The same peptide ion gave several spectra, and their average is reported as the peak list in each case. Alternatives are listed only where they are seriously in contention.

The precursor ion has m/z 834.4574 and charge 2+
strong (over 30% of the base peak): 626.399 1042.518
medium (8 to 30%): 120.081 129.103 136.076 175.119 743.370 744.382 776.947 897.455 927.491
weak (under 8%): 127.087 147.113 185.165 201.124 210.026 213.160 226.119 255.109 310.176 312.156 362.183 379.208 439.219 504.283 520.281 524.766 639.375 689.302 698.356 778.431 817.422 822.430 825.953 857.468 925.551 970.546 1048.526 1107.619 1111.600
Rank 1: DRLTAADLADPQLLR
ID confidence: high, 90%
Alternative assignments: nothing close
Formula: C71H122N22O24
Matched intensity: 59%
Backbone bonds with an ion: 5 of 14
Assignments: 175.119 [y1 +R] | 626.399 [y5] | 925.551 [y8 +LAD] | 776.947 [y14(2+)] | 743.370 [b7] | 927.491 [b9 +LA] | 1042.518 [b10 +D] | 255.109 [b2-NH3] | 825.953 [parent-NH3(2+)] | 226.119 [int(PQ)] | 744.382 [b7 13C]

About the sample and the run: The sample comes from Escherichia coli. The fragmentation method was HCD.